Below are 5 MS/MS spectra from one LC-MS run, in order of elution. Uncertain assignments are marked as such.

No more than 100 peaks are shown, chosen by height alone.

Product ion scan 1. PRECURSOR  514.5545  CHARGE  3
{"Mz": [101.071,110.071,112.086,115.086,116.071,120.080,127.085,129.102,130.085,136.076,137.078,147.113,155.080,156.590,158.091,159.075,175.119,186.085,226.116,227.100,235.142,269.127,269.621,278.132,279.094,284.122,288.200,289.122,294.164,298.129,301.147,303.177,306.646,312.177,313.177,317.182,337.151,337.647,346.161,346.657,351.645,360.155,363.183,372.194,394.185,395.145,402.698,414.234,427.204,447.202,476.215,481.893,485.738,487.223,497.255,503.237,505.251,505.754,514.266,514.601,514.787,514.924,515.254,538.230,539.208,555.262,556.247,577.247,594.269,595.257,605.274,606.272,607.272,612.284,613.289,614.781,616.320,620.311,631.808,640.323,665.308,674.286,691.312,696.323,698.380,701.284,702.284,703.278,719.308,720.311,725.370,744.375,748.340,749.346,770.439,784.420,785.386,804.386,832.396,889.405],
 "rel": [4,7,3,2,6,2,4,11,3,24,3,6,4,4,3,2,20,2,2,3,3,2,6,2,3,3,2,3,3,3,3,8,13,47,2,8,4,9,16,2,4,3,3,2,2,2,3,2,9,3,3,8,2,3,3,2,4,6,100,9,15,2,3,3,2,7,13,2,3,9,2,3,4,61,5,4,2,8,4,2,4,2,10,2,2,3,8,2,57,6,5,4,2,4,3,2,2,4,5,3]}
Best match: NTRDS(ph)YLGQDHR (confident)
Calculated mass: 1540.6420 Da
Share of listed intensity explained: 49%
Fragment annotation: 101.071 is immonium Q, 110.071 is immonium H, 112.086 is immonium R-NH3, 136.076 is immonium Y, 137.078 is immonium Y iso1, 156.590 is y2++, 158.091 is y1-NH3, 175.119 is y1, 269.127 is y4-H2O++, 269.621 is y4-NH3++, 278.132 is y4++, 298.129 is y5-NH3++, 306.646 is y5++, 312.177 is y2, 360.155 is b6-H3PO4++, 363.183 is y6++, 372.194 is b3, 427.204 is y3, 481.893 is p-H3PO4+++, 487.223 is b4, 538.230 is y4-NH3, 555.262 is y4, 556.247 is b5-H3PO4, 594.269 is y5-H2O, 595.257 is y5-NH3, 612.284 is y5, 613.289 is y5 iso1, 665.308 is y11-H3PO4++, 719.308 is b6-H3PO4, 720.311 is b6-H3PO4 iso1, 725.370 is y6, 832.396 is b7-H3PO4, 889.405 is b8-H3PO4

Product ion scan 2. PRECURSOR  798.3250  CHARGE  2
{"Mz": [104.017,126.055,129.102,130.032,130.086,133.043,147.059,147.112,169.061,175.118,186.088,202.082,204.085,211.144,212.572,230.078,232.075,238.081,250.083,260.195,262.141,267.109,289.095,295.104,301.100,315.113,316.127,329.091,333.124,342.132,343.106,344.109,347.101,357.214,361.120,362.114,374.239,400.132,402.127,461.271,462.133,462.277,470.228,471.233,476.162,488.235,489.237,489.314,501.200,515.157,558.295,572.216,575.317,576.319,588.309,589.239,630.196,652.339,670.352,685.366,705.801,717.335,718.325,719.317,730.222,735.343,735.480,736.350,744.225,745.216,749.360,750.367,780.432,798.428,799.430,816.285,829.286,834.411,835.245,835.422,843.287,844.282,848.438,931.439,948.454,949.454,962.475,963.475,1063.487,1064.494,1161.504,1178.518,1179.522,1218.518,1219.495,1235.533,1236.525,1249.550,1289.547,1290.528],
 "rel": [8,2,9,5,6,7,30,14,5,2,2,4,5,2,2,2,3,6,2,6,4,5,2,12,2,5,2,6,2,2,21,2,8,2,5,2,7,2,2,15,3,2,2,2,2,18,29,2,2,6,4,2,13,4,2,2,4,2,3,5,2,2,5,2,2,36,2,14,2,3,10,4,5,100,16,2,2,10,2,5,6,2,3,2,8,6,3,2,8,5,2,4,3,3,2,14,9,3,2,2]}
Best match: no confident match

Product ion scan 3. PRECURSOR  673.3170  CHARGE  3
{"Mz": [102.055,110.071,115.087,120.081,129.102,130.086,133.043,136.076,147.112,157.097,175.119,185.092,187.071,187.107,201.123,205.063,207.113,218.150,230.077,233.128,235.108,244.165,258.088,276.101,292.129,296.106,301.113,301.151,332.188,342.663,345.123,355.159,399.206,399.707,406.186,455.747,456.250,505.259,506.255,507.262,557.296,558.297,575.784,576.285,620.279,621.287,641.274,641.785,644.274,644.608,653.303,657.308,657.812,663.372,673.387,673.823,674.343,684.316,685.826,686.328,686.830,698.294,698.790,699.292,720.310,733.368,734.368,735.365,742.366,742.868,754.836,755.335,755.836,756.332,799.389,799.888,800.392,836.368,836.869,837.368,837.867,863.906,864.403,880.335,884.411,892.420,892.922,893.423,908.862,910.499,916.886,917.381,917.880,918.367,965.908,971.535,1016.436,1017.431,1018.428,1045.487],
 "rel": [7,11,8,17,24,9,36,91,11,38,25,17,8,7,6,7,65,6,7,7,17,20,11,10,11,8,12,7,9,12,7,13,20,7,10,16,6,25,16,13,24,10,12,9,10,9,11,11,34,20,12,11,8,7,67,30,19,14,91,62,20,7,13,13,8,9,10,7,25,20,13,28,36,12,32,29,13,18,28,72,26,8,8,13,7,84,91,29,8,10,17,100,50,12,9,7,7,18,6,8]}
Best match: AYGENIGYS(fo)EKDRFQGR (likely) or AYGENIGYSEK(fo)DRFQGR (unlikely)
Fragment annotation under the best match: 102.055 is immonium E, 120.081 is immonium F, 136.076 is immonium Y, 175.119 is y1, 207.113 is a2, 235.108 is b2, 292.129 is b3, 301.113 is int. GEN, 332.188 is y5++, 575.784 is y9++, 576.285 is y9++ iso1, 657.308 is y10++, 657.812 is y10++ iso1, 663.372 is y5, 685.826 is y11++, 686.328 is y11++ iso1, 686.830 is y11++ iso2, 733.368 is y12-H2O++, 742.366 is y12++, 742.868 is y12++ iso1, 799.389 is y13++, 799.888 is y13++ iso1, 800.392 is y13++ iso2, 863.906 is y14++, 864.403 is y14++ iso1, 892.420 is y15++, 892.922 is y15++ iso1, 893.423 is y15++ iso2

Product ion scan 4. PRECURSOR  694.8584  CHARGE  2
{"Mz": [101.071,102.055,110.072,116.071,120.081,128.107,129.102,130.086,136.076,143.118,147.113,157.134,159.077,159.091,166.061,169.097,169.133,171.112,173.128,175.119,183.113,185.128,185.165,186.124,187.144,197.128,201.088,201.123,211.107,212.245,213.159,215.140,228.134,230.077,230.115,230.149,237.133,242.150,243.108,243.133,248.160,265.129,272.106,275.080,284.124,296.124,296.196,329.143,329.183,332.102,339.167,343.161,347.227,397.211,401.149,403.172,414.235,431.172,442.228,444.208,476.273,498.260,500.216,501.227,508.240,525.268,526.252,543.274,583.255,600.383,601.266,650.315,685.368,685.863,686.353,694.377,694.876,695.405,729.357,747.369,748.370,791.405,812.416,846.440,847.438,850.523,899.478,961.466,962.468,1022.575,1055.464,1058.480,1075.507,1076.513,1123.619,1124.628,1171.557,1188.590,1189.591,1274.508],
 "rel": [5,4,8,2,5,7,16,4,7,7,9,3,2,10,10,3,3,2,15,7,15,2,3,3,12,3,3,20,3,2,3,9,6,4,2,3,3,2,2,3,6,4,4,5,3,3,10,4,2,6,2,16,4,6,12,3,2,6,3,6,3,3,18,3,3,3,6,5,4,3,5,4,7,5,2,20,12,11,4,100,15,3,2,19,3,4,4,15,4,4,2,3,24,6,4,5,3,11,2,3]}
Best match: VTLNDVPC(pam)EVTK (probable)
Calculated mass: 1387.7017 Da
Share of listed intensity explained: 64%
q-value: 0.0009
Fragment annotation: 102.055 is immonium E, 129.102 is y1-H2O, 130.086 is y1-NH3, 147.113 is y1, 169.133 is int. VP-CO, 173.128 is a2, 183.113 is b2-H2O, 187.144 is int. TL-CO, 197.128 is int. VP, 201.123 is b2, 215.140 is int. TL, 228.134 is int. LN, 230.077 is int. ND, 230.149 is y2-H2O, 248.160 is y2, 272.106 is int. PC(pam), 296.196 is b3-H2O, 329.143 is int. NDV, 329.183 is int. TLN, 343.161 is int. LND, 347.227 is y3, 401.149 is int. PC(pam)E, 442.228 is int. LNDV, 444.208 is int. TLND, 476.273 is y4, 500.216 is int. VPC(pam)E, 525.268 is b5-H2O, 526.252 is b5-NH3, 543.274 is b5, 601.266 is int. PC(pam)EVT, 650.315 is y5, 686.353 is p-NH3++, 729.357 is y6-H2O, 747.369 is y6, 748.370 is y6 iso1, 846.440 is y7, 847.438 is y7 iso1, 961.466 is y8, 962.468 is y8 iso1, 1058.480 is y9-NH3, 1075.507 is y9, 1076.513 is y9 iso1, 1171.557 is y10-NH3, 1188.590 is y10, 1189.591 is y10 iso1

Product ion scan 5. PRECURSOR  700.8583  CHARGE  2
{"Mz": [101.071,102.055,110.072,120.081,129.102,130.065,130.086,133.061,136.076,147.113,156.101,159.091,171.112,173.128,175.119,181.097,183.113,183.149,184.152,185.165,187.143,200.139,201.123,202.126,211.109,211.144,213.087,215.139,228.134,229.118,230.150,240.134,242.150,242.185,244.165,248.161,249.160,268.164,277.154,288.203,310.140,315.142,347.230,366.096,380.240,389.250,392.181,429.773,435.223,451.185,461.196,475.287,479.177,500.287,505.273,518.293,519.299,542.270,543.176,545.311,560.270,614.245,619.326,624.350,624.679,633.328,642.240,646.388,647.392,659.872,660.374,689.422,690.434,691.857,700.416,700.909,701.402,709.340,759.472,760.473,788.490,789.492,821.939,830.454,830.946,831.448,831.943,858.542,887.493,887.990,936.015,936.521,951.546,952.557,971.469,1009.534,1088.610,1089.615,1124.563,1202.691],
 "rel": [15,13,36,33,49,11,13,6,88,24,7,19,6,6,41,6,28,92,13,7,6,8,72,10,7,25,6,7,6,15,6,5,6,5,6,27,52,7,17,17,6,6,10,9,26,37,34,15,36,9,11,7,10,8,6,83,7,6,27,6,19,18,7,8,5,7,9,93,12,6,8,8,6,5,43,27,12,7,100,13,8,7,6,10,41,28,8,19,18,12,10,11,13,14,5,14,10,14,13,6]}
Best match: YLDC(triox)VIKETLR (probable)
Calculated mass: 1399.7017 Da
Share of listed intensity explained: 49%
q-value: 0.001
Fragment annotation: 102.055 is immonium E, 136.076 is immonium Y, 175.119 is y1, 187.143 is int. TL-CO, 201.123 is int. LD-CO, 202.126 is int. LD-CO iso1, 215.139 is int. TL, 229.118 is int. LD, 242.185 is int. IK, 249.160 is a2, 277.154 is b2, 288.203 is y2, 366.096 is int. DC(triox)V, 380.240 is y6++, 389.250 is y3, 392.181 is b3, 429.773 is y7++, 479.177 is int. LDC(triox)V, 500.287 is y4-H2O, 505.273 is y8++, 518.293 is y4, 519.299 is y4 iso1, 543.176 is b4, 614.245 is a5, 619.326 is y10++, 642.240 is b5, 646.388 is y5, 647.392 is y5 iso1, 691.857 is p-H2O++, 759.472 is y6, 760.473 is y6 iso1, 858.542 is y7, 1009.534 is y8, 1124.563 is y9

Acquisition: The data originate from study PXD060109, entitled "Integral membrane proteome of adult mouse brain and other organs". Source organism: Mus musculus. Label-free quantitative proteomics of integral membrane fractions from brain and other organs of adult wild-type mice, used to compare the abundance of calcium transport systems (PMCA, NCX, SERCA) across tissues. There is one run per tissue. Experimental condition: genotype: wild type; material: intestine; extract: integral membrane fraction (carbonate-extracted); time: adult. Proteins were proteolysed with trypsin.